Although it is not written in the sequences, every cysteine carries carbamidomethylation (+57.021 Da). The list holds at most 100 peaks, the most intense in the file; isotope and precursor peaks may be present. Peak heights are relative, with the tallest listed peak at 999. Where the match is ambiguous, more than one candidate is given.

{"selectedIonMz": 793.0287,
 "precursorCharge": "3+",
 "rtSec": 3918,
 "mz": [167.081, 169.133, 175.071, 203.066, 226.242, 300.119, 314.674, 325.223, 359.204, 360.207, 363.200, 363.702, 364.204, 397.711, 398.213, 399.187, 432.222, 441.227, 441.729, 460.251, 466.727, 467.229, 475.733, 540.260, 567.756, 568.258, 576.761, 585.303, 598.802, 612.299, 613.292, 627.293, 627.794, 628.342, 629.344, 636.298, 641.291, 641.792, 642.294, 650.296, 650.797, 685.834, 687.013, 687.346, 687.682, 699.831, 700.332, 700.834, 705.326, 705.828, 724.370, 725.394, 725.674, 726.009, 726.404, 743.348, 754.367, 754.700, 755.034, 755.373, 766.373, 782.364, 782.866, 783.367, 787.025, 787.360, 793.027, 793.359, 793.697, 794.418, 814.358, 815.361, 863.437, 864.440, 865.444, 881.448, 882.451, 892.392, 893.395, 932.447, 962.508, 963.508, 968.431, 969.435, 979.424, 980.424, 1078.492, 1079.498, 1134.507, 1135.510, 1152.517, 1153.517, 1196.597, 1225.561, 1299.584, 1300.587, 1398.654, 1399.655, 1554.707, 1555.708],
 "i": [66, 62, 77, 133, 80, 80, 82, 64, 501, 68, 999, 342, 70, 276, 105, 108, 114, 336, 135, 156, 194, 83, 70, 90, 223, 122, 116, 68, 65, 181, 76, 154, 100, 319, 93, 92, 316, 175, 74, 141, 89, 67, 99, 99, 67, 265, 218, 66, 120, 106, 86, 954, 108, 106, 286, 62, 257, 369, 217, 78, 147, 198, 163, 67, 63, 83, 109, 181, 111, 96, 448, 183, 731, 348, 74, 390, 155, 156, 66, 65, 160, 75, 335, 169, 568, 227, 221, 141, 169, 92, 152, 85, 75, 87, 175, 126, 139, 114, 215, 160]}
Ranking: {"SDPVKGDDPGPSFVSS(+79.97)PPATPSR": 0.99}
Theoretical neutral mass: 2376.0635 Da | Precursor mass error: +0.3 ppm | Cleavages seen: 13 of 22 | Precursor neutral mass: 2376.064 Da | Residues the ladder does not order: S1-D2, K5-D8, P9-G10, P11-S12, P18-A19, P21-R23
Peaks accounted for:
* 359.204 = y3
* 460.251 = y4
* 628.342 = y6
* 314.674 = y6^2+
* 725.394 = y7
* 363.200 = y7^2+
* 892.392 = y8
* 979.424 = y9
* 1078.492 = y10
* 1225.561 = y11
* 705.326 = y13^2+
* 782.364 = y15^2+
* 725.674 = y21^3+
* 203.066 = b2
* 300.119 = b3
* 399.187 = b4
* 814.358 = b8
* 968.431 = b10
* 1152.517 = b12
* 576.761 = b12^2+
* 1299.584 = b13
* 650.296 = b13^2+
* 1398.654 = b14
* 699.831 = b14^2+
* 743.348 = b15^2+
* 397.711 = y8-H3PO4^2+
* 881.448 = y9-H3PO4
* 441.227 = y9-H3PO4^2+
* 1134.507 = b12-H2O
* 567.756 = b12-H2O^2+
* 641.291 = b13-H2O^2+
* 1554.707 = b16-H3PO4
* 175.071 = a2
* 787.025 = precursor-H2O^3+
* 793.027 = precursor^3+
* 325.223 = int PVK
* 585.303 = int PGPSFV
* 612.299 = int PVKGDD
* 360.207 = y3 iso1
* 363.702 = y7^2+ iso1
* 364.204 = y7^2+ iso2
* 398.213 = y8-H3PO4^2+ iso1
* 441.729 = y9-H3PO4^2+ iso1
* 568.258 = b12-H2O^2+ iso1
* 629.344 = y6 iso1
* 641.792 = b13-H2O^2+ iso1
* 642.294 = b13-H2O^2+ iso2
* 650.797 = b13^2+ iso1
* 700.332 = b14^2+ iso1
* 700.834 = b14^2+ iso2
* 705.828 = y13^2+ iso1
* 726.009 = y21^3+ iso1
* 782.866 = y15^2+ iso1
* 783.367 = y15^2+ iso2
* 787.360 = precursor-H2O^3+ iso1
* 793.359 = precursor^3+ iso1
* 793.697 = precursor^3+ iso2
* 815.361 = b8 iso1
* 882.451 = y9-H3PO4 iso1
* 893.395 = y8 iso1
* 969.435 = b10 iso1
* 980.424 = y9 iso1
* 1079.498 = y10 iso1
* 1135.510 = b12-H2O iso1
* 1153.517 = b12 iso1
* 1300.587 = b13 iso1
* 1399.655 = b14 iso1
* 1555.708 = b16-H3PO4 iso1

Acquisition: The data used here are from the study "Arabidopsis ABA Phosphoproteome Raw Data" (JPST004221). Origin (species): Arabidopsis thaliana. Proteolytic enzyme: trypsin. Peptides were fragmented with HCD and the spectra were recorded on Q Exactive.